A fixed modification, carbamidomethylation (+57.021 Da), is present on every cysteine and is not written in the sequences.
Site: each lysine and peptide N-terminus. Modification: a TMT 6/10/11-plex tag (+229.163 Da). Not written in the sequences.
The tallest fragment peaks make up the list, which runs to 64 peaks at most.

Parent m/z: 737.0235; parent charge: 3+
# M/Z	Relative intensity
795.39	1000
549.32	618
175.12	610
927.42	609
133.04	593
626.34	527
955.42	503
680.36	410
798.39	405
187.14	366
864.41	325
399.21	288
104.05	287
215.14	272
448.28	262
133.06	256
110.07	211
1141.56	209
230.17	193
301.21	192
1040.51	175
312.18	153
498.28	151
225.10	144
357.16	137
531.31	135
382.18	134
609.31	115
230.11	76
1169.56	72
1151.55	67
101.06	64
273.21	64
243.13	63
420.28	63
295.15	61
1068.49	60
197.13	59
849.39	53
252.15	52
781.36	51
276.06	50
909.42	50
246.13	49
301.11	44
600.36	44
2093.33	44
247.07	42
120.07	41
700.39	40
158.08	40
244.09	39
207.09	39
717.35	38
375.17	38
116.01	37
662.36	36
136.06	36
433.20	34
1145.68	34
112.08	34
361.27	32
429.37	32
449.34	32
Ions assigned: 175.12: y1, 312.18: y2, 399.21: y3, 498.28: y4, 626.34: y5, 798.39: y7, 927.42: y8, 1040.51: y9, 1141.56: y10, 301.21: b1, 448.28: b2, 549.32: b3, 680.36: b4, 795.39: b5, 955.42: b6, 1068.49: b7, 1169.56: b8, 295.15: y2-NH3, 382.18: y3-NH3, 609.31: y5-NH3, 781.36: y7-NH3, 909.42: y8-H2O, 531.31: b3-H2O, 662.36: b4-H2O, 1151.55: b8-H2O, 273.21: a1, 420.28: a2, 187.14: int(IT-CO), 197.13: int(IT-H2O), 207.09: int(SH-H2O), 215.14: int(IT), 225.10: int(SH), 243.13: int(LE), 244.09: int(DQ), 247.07: int(MD), 276.06: int(DC), 301.11: int(GDQ), 357.16: int(CIT-H2O), 375.17: int(CIT), 104.05: imm M, 110.07: imm H, 133.04: imm C(cam), 230.17: cleaved tag
Putative peptide: AFTMDCITLEGDQVSHR - very high
Mods: only the fixed ones; Chemical formula: C90[13C]4H150N25[15N]O31S2; Bond coverage: 15 of 16; Protein: Structural maintenance of chromosomes protein 3 (SMC3, Q9UQE7); Protein positions: 645-661; Protein's organism: Homo sapiens; Stretches of unproven order: G11-D12

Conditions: Sample from Homo sapiens. Digestion enzyme: trypsin. The data come from Q Exactive.